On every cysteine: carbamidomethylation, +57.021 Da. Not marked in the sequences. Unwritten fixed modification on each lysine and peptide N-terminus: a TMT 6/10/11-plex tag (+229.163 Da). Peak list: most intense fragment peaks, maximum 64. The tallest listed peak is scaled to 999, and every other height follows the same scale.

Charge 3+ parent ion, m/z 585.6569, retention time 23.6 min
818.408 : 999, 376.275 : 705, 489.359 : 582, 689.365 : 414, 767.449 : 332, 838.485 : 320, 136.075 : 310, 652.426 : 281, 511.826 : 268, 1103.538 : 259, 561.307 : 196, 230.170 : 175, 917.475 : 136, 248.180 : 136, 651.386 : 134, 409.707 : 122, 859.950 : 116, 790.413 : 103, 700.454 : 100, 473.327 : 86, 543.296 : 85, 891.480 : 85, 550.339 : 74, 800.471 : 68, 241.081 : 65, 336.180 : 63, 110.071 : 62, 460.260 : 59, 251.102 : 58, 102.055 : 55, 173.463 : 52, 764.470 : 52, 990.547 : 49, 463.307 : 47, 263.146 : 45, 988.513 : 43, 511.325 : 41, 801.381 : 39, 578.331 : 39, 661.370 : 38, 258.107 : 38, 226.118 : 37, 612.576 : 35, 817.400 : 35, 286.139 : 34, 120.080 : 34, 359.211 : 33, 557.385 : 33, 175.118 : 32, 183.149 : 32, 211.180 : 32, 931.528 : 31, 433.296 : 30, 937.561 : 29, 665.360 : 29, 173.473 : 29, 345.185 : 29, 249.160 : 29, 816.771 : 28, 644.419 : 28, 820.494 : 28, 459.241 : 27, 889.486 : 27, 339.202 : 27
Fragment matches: 376.28 -> y1; 489.36 -> y2; 652.43 -> y3; 767.45 -> y4; 838.49 -> y5; 937.56 -> y6; 359.21 -> b1; 460.26 -> b2; 561.31 -> b3; 689.37 -> b4; 818.41 -> b5; 917.48 -> b6; 988.51 -> b7; 1103.54 -> b8; 543.30 -> b3-H2O; 801.38 -> b5-NH3; 661.37 -> a4; 790.41 -> a5; 889.49 -> a6; 258.11 -> internal-QE; 286.14 -> internal-VAD; 102.06 -> E immonium; 136.08 -> Y immonium; 230.17 -> whole tag
Candidate: ETTQEVADYLK, almost certain
Mods: only the fixed ones; Mass error: -0.9 ppm; Backbone bonds with an ion: 10 of 10; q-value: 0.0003; Source protein: RNA helicase (CTHT_0023700, G0S512); Order not fixed by the main ion series: none

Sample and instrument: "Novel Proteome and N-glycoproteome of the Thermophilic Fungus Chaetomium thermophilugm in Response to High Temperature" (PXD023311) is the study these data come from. Material from Thermochaetoides thermophila was analysed. The sample: strain: CGMCC 3.17990; material: mycelium; medium: CCM medium; time: 3 days growth; temperature: 30, 50 and 55 °C mixed in one TMT set; fraction: 8. Cleaved with trypsin. Acquisition details: instrument Q Exactive Plus, fragmentation HCD.